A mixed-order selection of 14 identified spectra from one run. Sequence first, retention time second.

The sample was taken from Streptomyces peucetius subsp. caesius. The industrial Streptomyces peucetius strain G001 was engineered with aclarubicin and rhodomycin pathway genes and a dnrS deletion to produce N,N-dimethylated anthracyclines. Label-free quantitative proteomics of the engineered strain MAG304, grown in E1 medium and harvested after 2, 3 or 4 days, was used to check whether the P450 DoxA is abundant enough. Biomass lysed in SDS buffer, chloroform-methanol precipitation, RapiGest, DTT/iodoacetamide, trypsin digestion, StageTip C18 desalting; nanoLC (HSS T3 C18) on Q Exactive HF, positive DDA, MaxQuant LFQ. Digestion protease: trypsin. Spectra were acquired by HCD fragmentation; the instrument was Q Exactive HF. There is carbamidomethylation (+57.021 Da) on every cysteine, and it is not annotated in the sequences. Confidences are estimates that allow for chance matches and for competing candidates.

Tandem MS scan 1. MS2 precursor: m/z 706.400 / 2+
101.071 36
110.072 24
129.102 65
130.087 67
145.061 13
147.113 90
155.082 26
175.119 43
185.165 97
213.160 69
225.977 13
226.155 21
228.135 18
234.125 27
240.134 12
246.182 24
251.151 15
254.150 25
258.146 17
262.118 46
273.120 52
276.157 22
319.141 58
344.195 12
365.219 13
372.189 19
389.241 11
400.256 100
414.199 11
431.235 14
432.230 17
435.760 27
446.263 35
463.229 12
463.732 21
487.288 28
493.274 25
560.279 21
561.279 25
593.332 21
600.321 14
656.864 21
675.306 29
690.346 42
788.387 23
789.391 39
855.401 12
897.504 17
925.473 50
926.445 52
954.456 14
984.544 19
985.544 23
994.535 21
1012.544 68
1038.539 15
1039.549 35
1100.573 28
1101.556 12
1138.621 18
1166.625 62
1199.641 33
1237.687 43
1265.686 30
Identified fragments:
129.102 y1-18
130.087 y1-17
147.113 y1
155.082 int. PG
185.165 a2
213.160 b2
228.135 int. AGV
246.182 y2
254.150 int. PGV
400.256 y4
435.760 y9^2+
487.288 y5
493.274 y10^2+
600.321 y12^2+
656.864 y13^2+
984.544 a10
985.544 y10
994.535 b10-18
1012.544 b10
1100.573 y11
1138.621 a12
1166.625 b12
1199.641 y12
1237.687 a13
1265.686 b13
Suggested sequence: VLVDDRAGVSPGVK
Estimated probability: 99%
Probably co-isolated: SGQVLHLDEANAR [z=2] - b2 145.061, y1 175.119, b3 273.120, b4 372.189, y4 431.235, y5 560.279, y6 675.306, y7 788.387, y9 1038.539
Recorded at 29.2 min

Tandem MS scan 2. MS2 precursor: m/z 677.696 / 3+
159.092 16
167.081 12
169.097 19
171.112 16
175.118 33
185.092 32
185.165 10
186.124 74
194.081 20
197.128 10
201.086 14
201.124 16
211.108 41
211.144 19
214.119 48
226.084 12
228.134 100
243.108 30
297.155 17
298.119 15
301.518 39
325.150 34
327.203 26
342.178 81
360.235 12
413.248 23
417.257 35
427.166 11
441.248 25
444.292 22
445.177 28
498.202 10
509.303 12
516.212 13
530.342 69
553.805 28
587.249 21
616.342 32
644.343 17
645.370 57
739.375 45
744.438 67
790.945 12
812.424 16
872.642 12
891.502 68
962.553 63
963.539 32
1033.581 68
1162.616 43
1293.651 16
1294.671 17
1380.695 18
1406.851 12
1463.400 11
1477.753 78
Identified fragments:
167.081 int. PS-18
171.112 int. IG
175.118 y1
185.092 int. PS
186.124 int. GK
201.086 int. EA
211.108 b2-17
211.144 int. LP
214.119 int. NV
228.134 b2
243.108 int. QN
325.150 b3-17
327.203 int. NVL
342.178 b3
360.235 y3
413.248 a4
417.257 y4
441.248 b4
445.177 int. PSME
516.212 int. PSMEA
530.342 y5
587.249 int. PSMEAA
645.370 y6
739.375 y14^2+
744.438 y7
891.502 y8
962.553 y9
1033.581 y10
1162.616 y11
1293.651 y12
1380.695 y13
1477.753 y14
Suggested sequence: VQNVLPSMEAAFVDIGKGR
Estimated probability: 99%
Recorded at 61.6 min

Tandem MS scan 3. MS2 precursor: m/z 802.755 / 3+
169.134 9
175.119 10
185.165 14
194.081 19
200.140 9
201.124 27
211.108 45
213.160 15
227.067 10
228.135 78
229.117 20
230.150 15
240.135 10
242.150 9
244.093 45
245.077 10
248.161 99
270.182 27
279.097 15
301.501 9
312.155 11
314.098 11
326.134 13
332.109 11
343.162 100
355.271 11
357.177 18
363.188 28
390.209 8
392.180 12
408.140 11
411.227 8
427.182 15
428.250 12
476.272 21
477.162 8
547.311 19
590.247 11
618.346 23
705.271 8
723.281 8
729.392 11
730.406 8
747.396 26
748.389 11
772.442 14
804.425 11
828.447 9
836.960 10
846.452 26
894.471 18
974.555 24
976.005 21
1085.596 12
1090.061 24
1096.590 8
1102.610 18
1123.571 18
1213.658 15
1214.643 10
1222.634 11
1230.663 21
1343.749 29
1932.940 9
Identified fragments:
200.140 a2
201.124 int. SI
211.108 b2-17
227.067 int. DE-18
228.135 b2
229.117 int. DL
230.150 y2-18
242.150 int. LQ
244.093 int. QD
245.077 int. DE
248.161 y2
279.097 int. YD
314.098 int. DES-18
326.134 b3-17
332.109 int. DES
343.162 b3
357.177 int. QDL
363.188 y3
392.180 int. DLY
408.140 int. YDE
428.250 int. KVEA
476.272 y4
547.311 y5
618.346 y6
747.396 y7
772.442 y14^2+
828.447 y8-18
836.960 y15^2+
846.452 y8
894.471 y16^2+
974.555 y9
976.005 y17^2+
1090.061 y19^2+
1102.610 y10
1230.663 y11
1343.749 y12
Suggested sequence: VQDLYDESILQQKVEAALDTK
Estimated probability: 99%
Recorded at 60.3 min

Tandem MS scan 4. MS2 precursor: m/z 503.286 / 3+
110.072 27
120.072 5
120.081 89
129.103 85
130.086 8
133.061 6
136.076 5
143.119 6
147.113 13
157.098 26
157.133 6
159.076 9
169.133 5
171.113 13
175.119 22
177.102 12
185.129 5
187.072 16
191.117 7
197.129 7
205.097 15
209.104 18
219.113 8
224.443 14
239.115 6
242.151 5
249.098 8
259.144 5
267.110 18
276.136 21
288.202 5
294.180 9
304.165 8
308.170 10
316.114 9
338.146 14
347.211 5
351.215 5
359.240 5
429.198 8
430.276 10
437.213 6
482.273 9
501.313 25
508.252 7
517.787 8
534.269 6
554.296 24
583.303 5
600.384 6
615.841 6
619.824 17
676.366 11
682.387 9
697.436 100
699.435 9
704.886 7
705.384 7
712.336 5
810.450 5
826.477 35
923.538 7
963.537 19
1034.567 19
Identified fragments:
110.072 immonium H
120.081 immonium F
129.103 a2
143.119 int. AV-28
157.098 b2
157.133 int. AL-28
169.133 int. PV-28
171.113 int. AV
175.119 y1
177.102 int. GF-28
185.129 int. AL
191.117 int. FA-28
197.129 int. PV
205.097 int. GF
209.104 int. AH
219.113 int. FA
239.115 int. HE-28
242.151 int. AVA
249.098 int. HE-18
267.110 int. HE
276.136 int. GFA
288.202 y2
304.165 b3
308.170 int. VAH
338.146 int. AHE
359.240 y3
430.276 y4
437.213 int. VAHE
482.273 y9^2+
501.313 y5
517.787 y10^2+
600.384 y6
697.436 y7
704.886 y14^2+
705.384 y14^2+ iso1
826.477 y8
963.537 y9
1034.567 y10
Suggested sequence: VGFAVAHEPVAAALR
Estimated probability: 99%
Recorded at 43.1 min

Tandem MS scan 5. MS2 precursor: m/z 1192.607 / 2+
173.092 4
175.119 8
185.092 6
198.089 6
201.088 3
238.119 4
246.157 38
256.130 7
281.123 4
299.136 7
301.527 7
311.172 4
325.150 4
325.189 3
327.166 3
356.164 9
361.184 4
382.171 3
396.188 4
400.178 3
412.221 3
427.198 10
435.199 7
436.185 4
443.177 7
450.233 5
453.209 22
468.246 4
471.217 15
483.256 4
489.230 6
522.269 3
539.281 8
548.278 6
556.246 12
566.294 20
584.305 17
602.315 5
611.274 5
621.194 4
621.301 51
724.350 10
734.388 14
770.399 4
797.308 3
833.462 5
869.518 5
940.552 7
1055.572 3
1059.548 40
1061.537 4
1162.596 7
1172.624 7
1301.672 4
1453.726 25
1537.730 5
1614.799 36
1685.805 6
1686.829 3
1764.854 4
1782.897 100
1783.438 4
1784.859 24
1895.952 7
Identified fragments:
173.092 int. AT
175.119 y1
185.092 int. PS
198.089 b3-18
238.119 int. APS-18
246.157 y2
256.130 int. APS
299.136 b4-18
361.184 y3
400.178 b5-18
443.177 int. PSEE
471.217 b6-18
489.230 b6
584.305 b7-18
602.315 b7
621.301 y5
734.388 y6
770.399 b9
833.462 y7
1059.548 y9
1172.624 y10
1301.672 y11
1614.799 y14
1782.897 y16
1895.952 y17
Suggested sequence: GSATTALPAPSEELPEVIPYDAR
Estimated probability: 99%
Recorded at 57.0 min

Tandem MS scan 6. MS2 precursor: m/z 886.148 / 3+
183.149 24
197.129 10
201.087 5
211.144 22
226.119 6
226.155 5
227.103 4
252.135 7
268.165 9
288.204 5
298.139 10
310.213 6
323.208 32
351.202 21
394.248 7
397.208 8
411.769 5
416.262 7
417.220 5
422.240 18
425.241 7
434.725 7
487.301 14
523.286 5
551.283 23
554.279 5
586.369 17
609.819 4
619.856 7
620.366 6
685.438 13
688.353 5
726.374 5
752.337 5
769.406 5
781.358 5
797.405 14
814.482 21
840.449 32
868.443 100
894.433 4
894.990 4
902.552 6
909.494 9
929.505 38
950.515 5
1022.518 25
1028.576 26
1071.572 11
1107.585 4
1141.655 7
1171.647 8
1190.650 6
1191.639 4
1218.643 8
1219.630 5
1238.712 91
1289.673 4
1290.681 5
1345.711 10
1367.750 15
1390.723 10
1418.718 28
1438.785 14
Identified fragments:
183.149 int. PL-28
197.129 int. PV
201.087 int. AE
211.144 int. PL
226.119 int. APG
227.103 int. EP
252.135 int. PGP
268.165 int. PVA
288.204 y2
298.139 int. AEP
310.213 int. PLV
351.202 int. PGPV
397.208 int. PVAE
416.262 y3
422.240 int. PGPVA
425.241 int. PLVD
434.725 b8^2+
487.301 y4
523.286 b4-18
551.283 b11-18^2+
554.279 int. PLVDE
586.369 y5
609.819 b12^2+
619.856 y11^2+
685.438 y6
726.374 b6
769.406 a7
797.405 b7
814.482 y7
840.449 a8
868.443 b8
894.990 y17^2+
929.505 y8
1022.518 b10
1028.576 y9
1141.655 y10
1190.650 a12
1218.643 b12
1238.712 y11
1289.673 b13
1290.681 b13 iso1
1367.750 y12
1390.723 a14
1418.718 b14
1438.785 y13
Suggested sequence: RPTWNAAAPGPVAEPLVDEVVAQLR
Estimated probability: 99%
Recorded at 65.4 min

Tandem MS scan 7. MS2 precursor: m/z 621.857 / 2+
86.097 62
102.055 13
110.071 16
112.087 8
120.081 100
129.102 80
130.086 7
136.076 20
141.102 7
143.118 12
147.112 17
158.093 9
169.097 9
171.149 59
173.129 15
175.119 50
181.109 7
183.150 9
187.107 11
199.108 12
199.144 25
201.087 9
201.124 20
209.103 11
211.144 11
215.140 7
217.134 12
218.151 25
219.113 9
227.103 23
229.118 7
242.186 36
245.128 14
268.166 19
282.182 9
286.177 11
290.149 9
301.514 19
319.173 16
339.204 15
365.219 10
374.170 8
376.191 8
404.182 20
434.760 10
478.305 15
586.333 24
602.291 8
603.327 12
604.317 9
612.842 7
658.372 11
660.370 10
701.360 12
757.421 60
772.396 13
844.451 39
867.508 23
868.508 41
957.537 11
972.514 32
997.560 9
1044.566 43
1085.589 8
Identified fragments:
86.097 immonium L/I
102.055 immonium E
112.087 immonium R-17
158.093 y1-17
171.149 a2
175.119 y1
199.144 b2
268.166 b3-18
286.177 b3
660.370 y6
757.421 y7
844.451 y8
957.537 y9
1044.566 y10
Suggested sequence: VVSLSPAATLER
Estimated probability: 99%
Recorded at 41.4 min

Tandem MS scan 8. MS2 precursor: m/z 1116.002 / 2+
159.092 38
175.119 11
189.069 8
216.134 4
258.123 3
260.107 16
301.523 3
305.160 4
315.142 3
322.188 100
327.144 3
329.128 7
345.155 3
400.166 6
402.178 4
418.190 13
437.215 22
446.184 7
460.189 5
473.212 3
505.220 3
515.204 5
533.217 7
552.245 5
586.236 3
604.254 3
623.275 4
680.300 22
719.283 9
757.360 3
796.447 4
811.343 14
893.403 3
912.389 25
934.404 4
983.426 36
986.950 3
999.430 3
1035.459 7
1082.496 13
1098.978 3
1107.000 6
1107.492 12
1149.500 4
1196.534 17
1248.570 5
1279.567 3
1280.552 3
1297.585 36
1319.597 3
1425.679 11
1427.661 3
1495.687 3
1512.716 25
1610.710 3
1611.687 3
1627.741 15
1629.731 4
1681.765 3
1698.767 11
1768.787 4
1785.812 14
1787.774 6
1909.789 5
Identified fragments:
159.092 immonium W
175.119 y1
189.069 b2
216.134 int. SK
258.123 int. AW
260.107 b3
305.160 y2-17
322.188 y2
327.144 int. AWS-18
345.155 int. AWS
402.178 int. GAWS
418.190 a4
437.215 y3
446.184 b4
505.220 a5
515.204 b5-18
533.217 b5
552.245 y4
604.254 b6
623.275 y5
680.300 y6
719.283 b7
811.343 y7
893.403 y17^2+
912.389 y8
934.404 b9
983.426 y9
1035.459 b10
1082.496 y10
1107.000 precursor-18^2+
1107.492 precursor-17^2+
1149.500 b11
1196.534 y11
1248.570 b12
1279.567 y12-18
1280.552 y12-17
1297.585 y12
1319.597 b13
1425.679 y13
1495.687 y14-17
1512.716 y14
1610.710 y15-17
1627.741 y15
1681.765 y16-17
1698.767 y16
1768.787 y17-17
1785.812 y17
1909.789 b19
Suggested sequence: MGAWSADSKTNVATMGADDFR
Estimated probability: 99%
Recorded at 43.7 min

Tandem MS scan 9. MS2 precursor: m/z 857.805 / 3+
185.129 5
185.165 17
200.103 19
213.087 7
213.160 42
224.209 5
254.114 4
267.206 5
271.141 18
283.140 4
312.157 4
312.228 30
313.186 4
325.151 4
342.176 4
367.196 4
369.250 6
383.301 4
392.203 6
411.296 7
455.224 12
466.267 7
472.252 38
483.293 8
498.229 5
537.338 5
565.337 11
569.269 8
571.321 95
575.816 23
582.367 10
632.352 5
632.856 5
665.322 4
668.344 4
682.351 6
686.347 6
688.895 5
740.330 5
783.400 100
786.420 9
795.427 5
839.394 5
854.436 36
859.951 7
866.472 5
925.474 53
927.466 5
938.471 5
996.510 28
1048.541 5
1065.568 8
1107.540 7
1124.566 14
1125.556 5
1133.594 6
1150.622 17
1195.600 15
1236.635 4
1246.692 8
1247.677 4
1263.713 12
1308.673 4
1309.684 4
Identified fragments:
185.129 int. AL
185.165 a2
200.103 int. AQ
213.087 int. PD
213.160 b2
271.141 int. VGN
283.140 int. NPA
312.157 int. PDV
312.228 b3
313.186 int. IAQ
342.176 int. AQAA
369.250 int. LVVG
383.301 a4
392.203 y7^2+
411.296 b4
455.224 y4-17
472.252 y4
498.229 int. PANTN
565.337 b6-17
569.269 int. PANTNA
571.321 y5
582.367 b6
686.347 y6
783.400 y7
854.436 y8
925.474 y9
996.510 y10
1107.540 y11-17
1124.566 y11
1133.594 b12-17
1150.622 b12
1195.600 y12
1263.713 b13
Suggested sequence: VLVVGNPANTNALIAQAAAPDVPAER
Estimated probability: 99%
Recorded at 54.6 min

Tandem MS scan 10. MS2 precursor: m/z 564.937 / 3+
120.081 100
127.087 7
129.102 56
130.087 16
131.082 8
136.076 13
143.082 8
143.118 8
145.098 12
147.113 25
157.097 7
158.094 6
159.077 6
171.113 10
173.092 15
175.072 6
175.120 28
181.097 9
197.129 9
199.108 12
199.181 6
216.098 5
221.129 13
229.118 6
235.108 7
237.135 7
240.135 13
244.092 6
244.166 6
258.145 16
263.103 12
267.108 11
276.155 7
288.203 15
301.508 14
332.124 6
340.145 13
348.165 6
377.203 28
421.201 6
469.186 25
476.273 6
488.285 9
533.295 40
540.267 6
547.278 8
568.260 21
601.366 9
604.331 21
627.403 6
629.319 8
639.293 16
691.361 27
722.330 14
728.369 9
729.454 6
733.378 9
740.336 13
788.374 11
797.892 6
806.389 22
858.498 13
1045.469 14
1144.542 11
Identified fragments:
120.081 immonium F
129.102 y1-18
130.087 y1-17
131.082 int. SA-28
143.118 int. VA-28
145.098 int. AT-28
147.113 y1
157.097 int. GV
159.077 int. SA
171.113 int. VA
173.092 int. AT
216.098 int. SAG
229.118 int. EV
235.108 int. FD-28
258.145 y2-18
263.103 int. FD
267.108 int. HE
276.155 y2
340.145 b3
377.203 y3
469.186 b4
476.273 y4
533.295 y5
568.260 b5
604.331 y6
639.293 b6
691.361 y7
722.330 b7-18
740.336 b7
788.374 y8-18
806.389 y8
Suggested sequence: AMHEVATFDSAGVTEK
Estimated probability: 99%
Recorded at 32.7 min

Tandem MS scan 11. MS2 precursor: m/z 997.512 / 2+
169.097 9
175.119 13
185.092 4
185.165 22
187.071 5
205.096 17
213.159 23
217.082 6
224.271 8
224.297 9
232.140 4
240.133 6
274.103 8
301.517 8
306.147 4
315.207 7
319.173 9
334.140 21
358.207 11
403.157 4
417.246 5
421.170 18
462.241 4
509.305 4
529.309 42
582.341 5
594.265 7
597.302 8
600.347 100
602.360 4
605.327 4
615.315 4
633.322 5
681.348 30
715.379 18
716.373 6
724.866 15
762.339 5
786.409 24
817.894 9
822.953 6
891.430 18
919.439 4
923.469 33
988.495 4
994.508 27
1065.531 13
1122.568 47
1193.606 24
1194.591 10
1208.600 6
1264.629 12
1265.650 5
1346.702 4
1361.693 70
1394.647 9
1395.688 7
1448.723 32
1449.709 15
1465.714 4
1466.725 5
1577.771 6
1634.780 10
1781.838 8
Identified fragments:
169.097 int. PA
175.119 y1
185.092 int. SP
185.165 a2
187.071 int. GE
205.096 int. FG
213.159 b2
217.082 int. ES
232.140 y2
240.133 int. PAA
274.103 int. GES
319.173 y3
334.140 int. FGE
417.246 b4
421.170 int. FGES
529.309 y5
582.341 y6-18
597.302 y13^2+
600.347 y6
605.327 a6
615.315 b6-18
633.322 b6
681.348 y15^2+
715.379 y7
724.866 y16^2+
786.409 y8
817.894 y18^2+
891.430 y19^2+
923.469 y9
988.495 precursor-18^2+
994.508 y10
1065.531 y11
1122.568 y12
1193.606 y13
1208.600 b13
1264.629 y14
1361.693 y15
1394.647 b15
1448.723 y16
1465.714 b16
1466.725 b16 iso1
1577.771 y17
1634.780 y18
1781.838 y19
Suggested sequence: LVFGESPAAGAAHADAPLSGR
Estimated probability: 99%
Recorded at 41.4 min

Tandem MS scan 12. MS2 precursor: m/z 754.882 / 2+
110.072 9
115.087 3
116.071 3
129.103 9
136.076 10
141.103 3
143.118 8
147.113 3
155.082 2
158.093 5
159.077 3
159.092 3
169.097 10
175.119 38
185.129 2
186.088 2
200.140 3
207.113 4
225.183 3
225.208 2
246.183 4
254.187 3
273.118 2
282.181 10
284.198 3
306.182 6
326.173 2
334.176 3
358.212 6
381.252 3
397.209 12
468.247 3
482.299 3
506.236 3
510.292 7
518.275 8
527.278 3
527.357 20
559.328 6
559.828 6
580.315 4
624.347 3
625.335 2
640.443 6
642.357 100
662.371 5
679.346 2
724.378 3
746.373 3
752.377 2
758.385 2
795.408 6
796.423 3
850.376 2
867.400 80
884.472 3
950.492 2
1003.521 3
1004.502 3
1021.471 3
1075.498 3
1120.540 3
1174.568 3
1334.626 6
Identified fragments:
136.076 immonium Y
155.082 int. PG
158.093 y1-17
175.119 y1
207.113 a2
273.118 y2-17
468.247 int. PGVVD
506.236 b4
518.275 int. DRFV
580.315 y10^2+
624.347 y6-18
625.335 y6-17
642.357 y6
724.378 a6
746.373 precursor-17^2+
752.377 b6
850.376 b7-17
867.400 b7
1003.521 y9
1021.471 b9
1120.540 b10
1334.626 b12
Suggested sequence: YADRFVDPGVVDR
Estimated probability: 99%
Recorded at 36.7 min

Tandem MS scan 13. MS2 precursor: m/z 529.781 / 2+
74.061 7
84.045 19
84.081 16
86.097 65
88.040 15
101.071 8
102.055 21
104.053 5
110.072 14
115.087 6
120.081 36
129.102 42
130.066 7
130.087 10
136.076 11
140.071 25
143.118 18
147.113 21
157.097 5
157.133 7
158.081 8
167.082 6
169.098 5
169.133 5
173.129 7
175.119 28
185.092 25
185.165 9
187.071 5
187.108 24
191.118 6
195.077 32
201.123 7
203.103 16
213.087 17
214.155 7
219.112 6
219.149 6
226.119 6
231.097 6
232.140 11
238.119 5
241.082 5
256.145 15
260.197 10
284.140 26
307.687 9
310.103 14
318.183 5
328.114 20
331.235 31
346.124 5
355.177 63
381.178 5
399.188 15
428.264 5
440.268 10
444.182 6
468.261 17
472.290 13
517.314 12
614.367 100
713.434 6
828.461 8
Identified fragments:
74.061 immonium T
84.045 immonium E-18
84.081 immonium K-17
86.097 immonium L/I
88.040 immonium D
102.055 a1
129.102 y1-18
130.087 y1-17
147.113 y1
203.103 a2
213.087 b2-18
231.097 b2
260.197 y2
307.687 y5^2+
328.114 b3-18
331.235 y3
346.124 b3
355.177 int. PWA
468.261 int. PWAL
517.314 y4
614.367 y5
713.434 y6
828.461 y7
Suggested sequence: ETDVPWALK
Estimated probability: 99%
Recorded at 46.1 min

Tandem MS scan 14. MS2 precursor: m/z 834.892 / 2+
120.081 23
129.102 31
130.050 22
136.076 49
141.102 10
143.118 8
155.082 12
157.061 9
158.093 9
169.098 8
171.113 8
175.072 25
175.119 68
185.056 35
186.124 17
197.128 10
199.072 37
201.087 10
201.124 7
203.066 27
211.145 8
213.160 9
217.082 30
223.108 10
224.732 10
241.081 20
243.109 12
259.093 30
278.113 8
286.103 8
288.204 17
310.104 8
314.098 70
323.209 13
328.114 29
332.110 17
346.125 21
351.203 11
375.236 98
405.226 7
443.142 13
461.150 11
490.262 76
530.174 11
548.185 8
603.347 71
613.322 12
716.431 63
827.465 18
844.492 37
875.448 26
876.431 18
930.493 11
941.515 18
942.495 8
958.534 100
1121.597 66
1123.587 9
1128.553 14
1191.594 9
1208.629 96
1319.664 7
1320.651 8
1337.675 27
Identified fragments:
136.076 immonium Y
158.093 y1-17
175.072 a2
175.119 y1
185.056 b2-18
199.072 int. SE-18
201.124 int. SL
203.066 b2
217.082 int. SE
241.081 int. EE-18
243.109 int. NQ
259.093 int. EE
278.113 int. YN
288.204 y2
314.098 b3-18
328.114 int. SEE-18
332.110 b3
346.125 int. SEE
375.236 y3
443.142 b4-18
461.150 b4
490.262 y4
530.174 b5-18
548.185 b5
603.347 y5
716.431 y6
827.465 y7-17
844.492 y7
941.515 y8-17
958.534 y8
1121.597 y9
1191.594 y10-17
1208.629 y10
1319.664 y11-18
1320.651 y11-17
1337.675 y11
Suggested sequence: DSEESYNQLLDSLR
Estimated probability: 99%
Recorded at 54.9 min